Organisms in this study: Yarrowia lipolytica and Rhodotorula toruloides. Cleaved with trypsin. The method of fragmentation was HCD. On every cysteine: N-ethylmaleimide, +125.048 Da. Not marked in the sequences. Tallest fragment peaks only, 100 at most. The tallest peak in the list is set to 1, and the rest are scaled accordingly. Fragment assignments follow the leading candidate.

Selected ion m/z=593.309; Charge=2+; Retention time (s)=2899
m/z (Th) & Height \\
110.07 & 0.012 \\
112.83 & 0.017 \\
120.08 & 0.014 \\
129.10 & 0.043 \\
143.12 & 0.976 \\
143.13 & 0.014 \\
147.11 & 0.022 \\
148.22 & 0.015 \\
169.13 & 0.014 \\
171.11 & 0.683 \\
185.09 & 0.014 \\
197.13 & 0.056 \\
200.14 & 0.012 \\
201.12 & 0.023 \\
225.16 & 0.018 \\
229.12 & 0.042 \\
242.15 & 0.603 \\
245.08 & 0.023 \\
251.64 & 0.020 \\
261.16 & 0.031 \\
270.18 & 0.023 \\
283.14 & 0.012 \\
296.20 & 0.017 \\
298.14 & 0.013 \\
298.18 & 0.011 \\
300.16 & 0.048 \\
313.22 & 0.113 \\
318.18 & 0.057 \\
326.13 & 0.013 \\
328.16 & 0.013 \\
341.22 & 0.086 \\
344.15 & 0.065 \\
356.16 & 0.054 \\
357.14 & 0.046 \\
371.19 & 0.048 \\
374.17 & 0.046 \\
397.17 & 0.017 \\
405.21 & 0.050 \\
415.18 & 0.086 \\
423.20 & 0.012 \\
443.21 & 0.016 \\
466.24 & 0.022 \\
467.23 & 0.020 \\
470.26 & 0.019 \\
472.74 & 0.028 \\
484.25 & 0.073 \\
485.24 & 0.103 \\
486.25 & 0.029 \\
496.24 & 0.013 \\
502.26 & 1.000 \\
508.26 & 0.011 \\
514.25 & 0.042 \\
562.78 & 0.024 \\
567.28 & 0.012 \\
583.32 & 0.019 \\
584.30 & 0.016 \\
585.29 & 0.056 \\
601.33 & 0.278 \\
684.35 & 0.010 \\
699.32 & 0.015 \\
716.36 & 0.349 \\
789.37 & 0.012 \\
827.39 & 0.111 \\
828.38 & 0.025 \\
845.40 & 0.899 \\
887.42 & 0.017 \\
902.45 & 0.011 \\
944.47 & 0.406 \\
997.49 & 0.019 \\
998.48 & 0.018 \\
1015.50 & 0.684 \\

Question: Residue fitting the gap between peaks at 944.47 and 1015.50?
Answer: Difference 71.03, in line with alanine (A) (residue mass 71.04).

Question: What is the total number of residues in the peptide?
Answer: The peptide has 12 residues.

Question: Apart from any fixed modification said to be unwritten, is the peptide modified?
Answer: No, nothing to report.

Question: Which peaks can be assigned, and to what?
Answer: [(147.11, "y1+"), (261.16, "y2+"), (318.18, "y3+"), (405.21, "y4+"), (502.26, "y5+"), (601.33, "y6+"), (716.36, "y7+"), (845.40, "y8+"), (423.20, "y8++"), (944.47, "y9+"), (472.74, "y9++"), (1015.50, "y10+"), (508.26, "y10++"), (171.11, "b2+"), (242.15, "b3+"), (341.22, "b4+"), (470.26, "b5+"), (585.29, "b6+"), (684.35, "b7+"), (129.10, "y1-H2O+"), (484.25, "y5-H2O+"), (485.24, "y5-NH3+"), (583.32, "y6-H2O+"), (827.39, "y8-H2O+"), (828.38, "y8-NH3+"), (997.49, "y10-H2O+"), (998.48, "y10-NH3+"), (567.28, "b6-H2O+"), (143.12, "a2+"), (313.22, "a4+"), (584.30, "p-H2O++"), (169.13, "int(VP-CO)"), (185.09, "int(PS)"), (197.13, "int(VP)"), (201.12, "int(VE-CO)"), (229.12, "int(VE)"), (245.08, "int(ED)"), (270.18, "int(VAV)"), (300.16, "int(AVE)"), (326.13, "int(VED-H2O)"), (344.15, "int(VED)"), (356.16, "int(PSGN)"), (415.18, "int(AVED)"), (443.21, "int(VEDV)")]

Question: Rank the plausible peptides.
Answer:
* AVAVEDVPSGNK (firm, 99%)